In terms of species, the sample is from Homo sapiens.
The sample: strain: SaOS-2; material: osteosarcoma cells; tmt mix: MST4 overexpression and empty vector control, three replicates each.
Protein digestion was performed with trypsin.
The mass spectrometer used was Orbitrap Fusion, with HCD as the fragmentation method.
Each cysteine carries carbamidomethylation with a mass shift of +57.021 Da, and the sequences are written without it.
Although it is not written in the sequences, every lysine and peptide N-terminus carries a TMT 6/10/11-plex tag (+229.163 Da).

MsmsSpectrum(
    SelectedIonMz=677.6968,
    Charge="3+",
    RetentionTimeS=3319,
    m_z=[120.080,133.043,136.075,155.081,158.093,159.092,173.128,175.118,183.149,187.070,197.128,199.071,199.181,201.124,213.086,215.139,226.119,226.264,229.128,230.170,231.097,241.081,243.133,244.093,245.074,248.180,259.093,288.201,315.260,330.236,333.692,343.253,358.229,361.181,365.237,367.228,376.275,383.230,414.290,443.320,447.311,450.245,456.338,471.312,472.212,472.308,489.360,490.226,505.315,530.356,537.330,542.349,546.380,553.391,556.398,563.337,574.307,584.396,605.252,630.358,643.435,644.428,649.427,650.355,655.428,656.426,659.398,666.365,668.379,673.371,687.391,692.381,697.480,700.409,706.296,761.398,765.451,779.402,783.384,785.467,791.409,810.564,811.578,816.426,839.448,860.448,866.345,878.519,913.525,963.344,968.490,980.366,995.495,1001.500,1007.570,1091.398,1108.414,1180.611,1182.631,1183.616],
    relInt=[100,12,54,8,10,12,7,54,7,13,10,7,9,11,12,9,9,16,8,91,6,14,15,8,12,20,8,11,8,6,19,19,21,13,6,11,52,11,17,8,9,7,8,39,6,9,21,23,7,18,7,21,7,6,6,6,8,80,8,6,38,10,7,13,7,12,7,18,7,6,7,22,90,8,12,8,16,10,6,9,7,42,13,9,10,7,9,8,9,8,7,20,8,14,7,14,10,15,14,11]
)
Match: QLLILLQNCTDEGER (confident, 99%)
Modified residues: only the fixed ones | Formula: C83[13C]4H148N23[15N]O29S | Monoisotopic mass: 2030.0669 Da | Cleavages seen: 13 of 14 | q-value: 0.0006
Assigned peaks: imm. C(cam) (133.043), y1-NH3 (158.093), y1 (175.118), intact tag (230.170), a1 (330.236), b1 (358.229), y3 (361.181), a2 (443.320), b2 (471.312), y4-H2O (472.212), y4 (490.226), a3 (556.398), b3 (584.396), y5 (605.252), b4 (697.480), y6 (706.296), b5 (810.564), y7 (866.345), y8-NH3 (963.344), y8 (980.366), y9-NH3 (1091.398), y9 (1108.414)